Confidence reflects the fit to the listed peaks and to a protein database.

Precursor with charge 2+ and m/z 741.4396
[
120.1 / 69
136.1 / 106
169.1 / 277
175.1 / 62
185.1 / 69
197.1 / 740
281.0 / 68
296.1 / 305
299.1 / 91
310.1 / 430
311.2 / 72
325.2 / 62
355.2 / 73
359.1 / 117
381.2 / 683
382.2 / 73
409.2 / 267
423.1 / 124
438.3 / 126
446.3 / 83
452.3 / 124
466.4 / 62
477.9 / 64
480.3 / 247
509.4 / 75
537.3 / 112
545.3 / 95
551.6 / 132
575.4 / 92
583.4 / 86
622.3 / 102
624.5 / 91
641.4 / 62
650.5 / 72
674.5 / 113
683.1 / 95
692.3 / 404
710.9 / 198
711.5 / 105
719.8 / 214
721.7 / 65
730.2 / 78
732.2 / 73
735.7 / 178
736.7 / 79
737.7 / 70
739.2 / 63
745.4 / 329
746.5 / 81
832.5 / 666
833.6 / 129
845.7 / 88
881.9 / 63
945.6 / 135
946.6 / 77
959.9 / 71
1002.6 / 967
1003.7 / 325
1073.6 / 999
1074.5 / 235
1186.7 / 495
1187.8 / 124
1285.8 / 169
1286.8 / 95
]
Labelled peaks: y11 at 1073.6 | y10 at 1002.6 | b2 at 197.1 | a4 at 381.2 | y8 at 832.5 | y12 at 1186.7 | y14++ at 692.3 | y7 at 745.4 | y10 isotope at 1003.7 | b3 at 296.1 | a2 at 169.1 | b4 at 409.2 | b5 at 480.3 | y11 isotope at 1074.5 | y13 at 1285.8 | y9 at 945.6 | y8 isotope at 833.6 | a5 at 452.3 | y12 isotope at 1187.8 | y6 at 674.5 | b6 or y11++ at 537.3 | y14-H2O++ at 683.1 | y5 at 545.3 | y13 isotope at 1286.8 | y4 at 446.3 | y7 isotope at 746.5 | y9 isotope at 946.6 | a6 at 509.4 | b7 at 650.5 | y1 at 175.1
Match: VPVLAGLSAEVSALR
Probability: 99%
PTMs: none | Molecular formula: C66H116N18O20 | Monoisotopic mass: 1480.8613 Da | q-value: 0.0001 | Source protein: Tungsten-containing formylmethanofuran dehydrogenase, subunit B (Mext_1827, A0ABF7PFG9) | Location: 28-42 | Protein's organism: Methylorubrum extorquens | Observed mass: 1480.865 Da | Stretches of unproven order: S12-L14

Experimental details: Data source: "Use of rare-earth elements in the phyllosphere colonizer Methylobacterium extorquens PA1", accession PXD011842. Sampled organism(s): Methylorubrum extorquens PA1. Conditions of this sample: strain: PA1; material: bacterial cells; setting: in planta (Arabidopsis thaliana phyllosphere). For digestion, trypsin was used. The fragmentation method was HCD, and the measurements were made on Orbitrap Fusion. Low-resolution MS/MS; allow 0.5 m/z on fragment masses.